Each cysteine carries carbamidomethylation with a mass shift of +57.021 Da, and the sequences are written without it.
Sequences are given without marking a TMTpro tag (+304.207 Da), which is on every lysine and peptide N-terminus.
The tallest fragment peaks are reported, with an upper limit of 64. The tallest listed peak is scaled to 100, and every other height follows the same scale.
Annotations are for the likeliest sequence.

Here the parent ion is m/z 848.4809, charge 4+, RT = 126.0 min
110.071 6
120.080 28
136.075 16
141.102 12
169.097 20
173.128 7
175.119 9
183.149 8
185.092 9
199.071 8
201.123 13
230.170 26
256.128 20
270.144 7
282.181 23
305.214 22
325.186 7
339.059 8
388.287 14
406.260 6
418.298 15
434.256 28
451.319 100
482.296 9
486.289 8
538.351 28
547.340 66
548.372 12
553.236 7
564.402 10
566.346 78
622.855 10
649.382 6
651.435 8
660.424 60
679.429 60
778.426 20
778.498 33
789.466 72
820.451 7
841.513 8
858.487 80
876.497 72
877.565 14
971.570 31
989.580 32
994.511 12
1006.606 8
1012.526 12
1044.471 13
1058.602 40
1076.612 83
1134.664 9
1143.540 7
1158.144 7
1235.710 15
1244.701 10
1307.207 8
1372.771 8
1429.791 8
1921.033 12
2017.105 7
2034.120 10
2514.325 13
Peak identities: imm. H (110.071); imm. Y (136.075); internal PA-CO (141.102); internal PA (169.097); internal SI-CO (173.128); internal SP (185.092); internal SI (201.123); internal SPA (256.128); internal PAL (282.181); cleaved tag (305.214); a1 (406.260); b1 (434.256); y1 (451.319); internal PALLS (482.296); b2 (547.340); y2 (566.346); b3 (660.424); y3 (679.429); y4 (778.498); b4 (789.466); b5-H2O (858.487); b5 (876.497); y5 (877.565); b6-H2O (971.570); b6 (989.580); y6 (1006.606); b7-H2O (1058.602); b7 (1076.612); y7 (1134.664); y18^2+ (1158.144); y8 (1235.710); b9 (1244.701); b21^2+ (1307.207); y9 (1372.771); y10 (1429.791); y14 (1921.033); y15-NH3 (2017.105); y15 (2034.120); b20 (2514.325)
First choice: ELLESISPALLSYLQGHTQEVVLDK [99%]
PTMs: only the fixed ones
Bond coverage: 20 of 24
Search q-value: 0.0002
Taxon: Mus musculus
Precursor neutral mass: 3389.894 Da
Residues the ladder does not order: P8-A9, S12-Q15

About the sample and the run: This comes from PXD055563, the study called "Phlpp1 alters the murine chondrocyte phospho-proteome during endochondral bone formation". Sample: Mus musculus. Experimental condition: material: chondrocytes; extract: total protein (unenriched); fraction: 03. The protein sample was treated with trypsin for digestion. These spectra were measured on Orbitrap Fusion Lumos.